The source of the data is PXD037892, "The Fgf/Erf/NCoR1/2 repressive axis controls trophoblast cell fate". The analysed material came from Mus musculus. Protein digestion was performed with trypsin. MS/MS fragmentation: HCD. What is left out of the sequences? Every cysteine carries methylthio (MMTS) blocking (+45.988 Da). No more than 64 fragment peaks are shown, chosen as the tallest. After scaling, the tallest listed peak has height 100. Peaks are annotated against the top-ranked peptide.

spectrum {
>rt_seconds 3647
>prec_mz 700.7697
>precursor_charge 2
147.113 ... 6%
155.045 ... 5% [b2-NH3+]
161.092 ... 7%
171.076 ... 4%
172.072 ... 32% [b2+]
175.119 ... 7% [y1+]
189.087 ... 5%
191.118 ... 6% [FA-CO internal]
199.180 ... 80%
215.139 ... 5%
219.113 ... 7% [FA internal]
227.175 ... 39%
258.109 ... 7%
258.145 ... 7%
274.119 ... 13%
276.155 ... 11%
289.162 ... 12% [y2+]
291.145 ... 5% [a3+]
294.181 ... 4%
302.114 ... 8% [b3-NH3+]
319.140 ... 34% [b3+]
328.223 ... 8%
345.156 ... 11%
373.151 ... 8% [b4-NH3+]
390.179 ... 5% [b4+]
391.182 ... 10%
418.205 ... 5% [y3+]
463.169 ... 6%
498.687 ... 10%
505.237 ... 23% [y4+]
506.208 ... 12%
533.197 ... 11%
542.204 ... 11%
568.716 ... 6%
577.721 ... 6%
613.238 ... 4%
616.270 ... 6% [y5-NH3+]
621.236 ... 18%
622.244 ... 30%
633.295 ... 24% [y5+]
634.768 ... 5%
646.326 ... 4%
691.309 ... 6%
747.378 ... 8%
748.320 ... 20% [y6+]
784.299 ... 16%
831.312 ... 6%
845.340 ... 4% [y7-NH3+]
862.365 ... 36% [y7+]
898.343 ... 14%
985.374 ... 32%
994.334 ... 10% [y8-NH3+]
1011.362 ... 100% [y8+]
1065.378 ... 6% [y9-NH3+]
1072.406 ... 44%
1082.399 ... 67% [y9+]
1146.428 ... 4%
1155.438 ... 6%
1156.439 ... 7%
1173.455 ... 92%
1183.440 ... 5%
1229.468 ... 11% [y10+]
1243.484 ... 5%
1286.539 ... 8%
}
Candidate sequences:
* GNFACNDQSENR | confident, 99%
Modified residues: only the fixed ones
Molecular formula: C53H81N19O22S2
Theoretical neutral mass: 1399.5245 Da
Error: +0.2 ppm
Intensity explained: 43%
Bonds covered: 10 of 11
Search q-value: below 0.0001
Source protein: MKIAA3013 protein (Scaf11, Q6ZPE9)
Species: Mus musculus